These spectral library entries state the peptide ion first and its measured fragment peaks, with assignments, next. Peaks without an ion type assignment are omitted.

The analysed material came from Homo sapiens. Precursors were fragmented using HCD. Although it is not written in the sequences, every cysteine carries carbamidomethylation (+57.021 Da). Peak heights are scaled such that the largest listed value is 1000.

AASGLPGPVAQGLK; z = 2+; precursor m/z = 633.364
<peaks>
115.087 ... 21 a2
129.103 ... 22 y1-H2O
143.082 ... 40 b2
147.113 ... 19 y1
155.082 ... 23 internal PG
159.077 ... 12 internal AS
171.113 ... 13 internal GL
183.150 ... 38 internal LP-CO
198.088 ... 15 internal ASG-H2O
211.144 ... 91 internal LP
216.099 ... 19 internal ASG
230.114 ... 20 b3
240.135 ... 21 internal SGL-H2O
258.146 ... 52 internal SGL
269.125 ... 104 b4-H2O
287.136 ... 83 b4
317.219 ... 16 y3
329.183 ... 105 internal ASGL
351.204 ... 32 internal PGPV
355.197 ... 64 internal SGLP
356.721 ... 30 y7^2+
372.225 ... 208 a5
382.209 ... 62 b5-H2O
400.219 ... 98 b5
422.241 ... 26 internal PGPVA
433.759 ... 186 y9^2+
445.278 ... 26 y4
490.302 ... 13 y10^2+
516.316 ... 57 y5
550.301 ... 40 internal PGPVAQ
712.437 ... 71 y7
769.457 ... 79 y8
849.491 ... 26 y9-NH3
866.511 ... 1000 y9
1036.620 ... 20 y11
1123.641 ... 17 y12
</peaks>
Probability: 99%

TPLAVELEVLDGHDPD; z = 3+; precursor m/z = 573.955
<peaks>
110.072 ... 143 imm. H
171.113 ... 62 a2
183.150 ... 58 internal PL-CO
185.165 ... 104 internal VL-CO
195.088 ... 106 internal GH
201.124 ... 56 internal VE-CO
211.145 ... 90 internal PL
213.161 ... 45 internal VL
229.119 ... 93 internal VE
231.098 ... 155 y2
243.135 ... 75 internal EL
253.094 ... 261 internal HD
282.182 ... 169 internal PLA
294.182 ... 49 b3-H2O
310.115 ... 588 internal DGH
312.192 ... 113 b3
319.116 ... 56 y6-H2O^2+
346.126 ... 115 y3
365.220 ... 52 b4-H2O
381.252 ... 159 internal PLAV
383.230 ... 285 b4
384.663 ... 83 y7^2+
423.198 ... 109 internal LDGH
425.143 ... 1000 internal DGHD
454.304 ... 77 a5
464.288 ... 121 b5-H2O
482.299 ... 280 b5
483.186 ... 86 y4
510.295 ... 146 internal PLAVE
540.207 ... 210 y5
583.348 ... 49 a6
593.331 ... 167 b6-H2O
611.342 ... 571 b6
623.383 ... 83 internal PLAVEL
637.218 ... 48 y6-H2O
655.234 ... 586 y6
696.435 ... 72 a7
706.416 ... 134 b7-H2O
724.426 ... 310 b7
750.306 ... 50 y7-H2O
768.318 ... 408 y7
835.458 ... 143 b8-H2O
853.469 ... 510 b8
867.387 ... 128 y8
952.539 ... 85 b9
</peaks>
Probability: 99%

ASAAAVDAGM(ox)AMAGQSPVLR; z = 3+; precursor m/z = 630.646
<peaks>
101.072 ... 164 imm. Q
104.054 ... 244 imm. M
131.082 ... 86 a2
143.082 ... 100 internal AA
143.119 ... 129 internal AV-CO
159.077 ... 161 b2
169.134 ... 80 internal PV-CO
171.113 ... 86 internal AV
175.119 ... 419 y1
185.165 ... 135 internal VL-CO
197.129 ... 79 internal PV
212.104 ... 373 b3-H2O
213.160 ... 101 internal VL
230.114 ... 230 b3
244.094 ... 87 internal DAG
276.102 ... 94 internal AGM(ox)
283.141 ... 131 b4-H2O
286.140 ... 75 internal AVD
288.204 ... 129 y2
301.151 ... 227 b4
354.178 ... 96 b5-H2O
372.189 ... 173 b5
391.129 ... 97 internal DAGM(ox)
471.261 ... 94 b6
484.326 ... 362 y4
571.358 ... 430 y5
699.416 ... 178 y6
714.340 ... 77 b9
739.416 ... 74 y7-NH3
756.438 ... 908 y7
827.476 ... 1000 y8
861.382 ... 134 b10
932.417 ... 154 b11
958.517 ... 286 y9
1029.554 ... 227 y10
</peaks>
Probability: 99%